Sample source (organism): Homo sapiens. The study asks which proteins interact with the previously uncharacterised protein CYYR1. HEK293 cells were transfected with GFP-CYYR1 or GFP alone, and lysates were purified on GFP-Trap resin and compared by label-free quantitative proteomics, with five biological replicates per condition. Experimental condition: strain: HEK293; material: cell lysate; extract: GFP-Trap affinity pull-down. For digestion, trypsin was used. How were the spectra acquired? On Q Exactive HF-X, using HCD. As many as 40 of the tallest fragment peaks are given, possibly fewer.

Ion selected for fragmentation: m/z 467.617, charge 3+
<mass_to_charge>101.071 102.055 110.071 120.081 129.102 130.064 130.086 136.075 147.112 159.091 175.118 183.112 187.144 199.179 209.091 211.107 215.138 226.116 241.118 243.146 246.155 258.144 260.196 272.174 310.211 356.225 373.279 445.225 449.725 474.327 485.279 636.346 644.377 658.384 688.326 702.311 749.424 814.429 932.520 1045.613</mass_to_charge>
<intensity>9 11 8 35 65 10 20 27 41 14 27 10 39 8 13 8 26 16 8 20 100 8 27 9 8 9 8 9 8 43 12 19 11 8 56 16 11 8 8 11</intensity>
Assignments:
- 102.055: Imm-E
- 129.102: y(1)-H2O+
- 130.086: y(1)-NH3+
- 147.112: y(1)+
- 187.144: y(3)++
- 211.107: b(2)-NH3+
- 260.196: y(2)+
- 356.225: b(3)+
- 373.279: y(3)+
- 474.327: y(4)+
- 644.377: y(11)++
- 814.429: b(7)+
- 932.520: y(8)+
- 1045.613: y(9)+
Assignment: LNKLEDTITLIK 0.99
Modifications: none
Formula: C63H113N15O20
Calculated monoisotopic mass: 1399.8286 Da
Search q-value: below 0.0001
Species: Homo sapiens
Precursor neutral mass: 1399.829 Da